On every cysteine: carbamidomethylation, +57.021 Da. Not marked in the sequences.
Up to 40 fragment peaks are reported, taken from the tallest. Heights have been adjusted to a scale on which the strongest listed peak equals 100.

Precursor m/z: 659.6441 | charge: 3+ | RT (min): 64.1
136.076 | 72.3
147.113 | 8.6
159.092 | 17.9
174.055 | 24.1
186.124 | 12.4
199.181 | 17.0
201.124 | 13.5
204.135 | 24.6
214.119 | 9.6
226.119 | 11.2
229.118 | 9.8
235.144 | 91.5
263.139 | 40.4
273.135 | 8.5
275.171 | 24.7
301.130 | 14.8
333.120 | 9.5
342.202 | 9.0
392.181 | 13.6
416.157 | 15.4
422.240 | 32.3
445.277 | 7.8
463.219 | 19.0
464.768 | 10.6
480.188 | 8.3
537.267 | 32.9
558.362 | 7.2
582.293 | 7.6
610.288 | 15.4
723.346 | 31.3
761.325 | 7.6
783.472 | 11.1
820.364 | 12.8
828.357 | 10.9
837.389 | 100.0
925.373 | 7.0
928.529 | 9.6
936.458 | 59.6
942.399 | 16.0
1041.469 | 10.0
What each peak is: y1 +K (147.113) | y2 +G (204.135) | y3 +A (275.171) | y4 +F (422.240) | y5 +D (537.267) | y6 +W (723.346) | y7 +N (837.389) | y8 +V (936.458) | b2 +YV (263.139) | b3 +E (392.181) | b4 +A (463.219) | b5 +F (610.288) | b6 +W[+31.9898] (828.357) | b7 +N (942.399) | b8 +V (1041.469) | y2-H2O (186.124) | y7-NH3 (820.364) | b7-NH3 (925.373) | a2 (235.144) | a5 (582.293) | internal-VE-CO (201.124) | internal-NV (214.119) | internal-VE (229.118) | internal-NW-CO (273.135) | internal-NW (301.130) | internal-W[+31.9898]N (333.120) | internal-NWD (416.157) | internal-FW[+31.9898]N (480.188) | Y immonium (136.076) | W immonium (159.092)
Sequence: YVEAFW[+31.9898]NVVNWDFAGK
Probability correct: 90%
Formula: C95H125N21O26
Theoretical neutral mass: 1975.9105 Da
Precursor error: +0.0 ppm
Matched intensity: 87%
Backbone bonds with an ion: 14 of 15
Protein match: Superoxide dismutase (sodA, Q0KE13)
Protein positions: 174-189
Species: Cupriavidus necator
Neutral mass: 1975.910 Da
Order taken from the database: Y1-V2

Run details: organism=Cupriavidus necator H16. Sample details: strain: H16 (DSM 428); genome: GCA_000009285.2; material: whole cells; setting: chemostat steady state; medium: minimal medium, ammonium limitation (fructose carbon source); dilution rate: 0.20 per hour. The proteins underwent trypsin digestion. MS instrument: Q Exactive HF | fragmentation: HCD.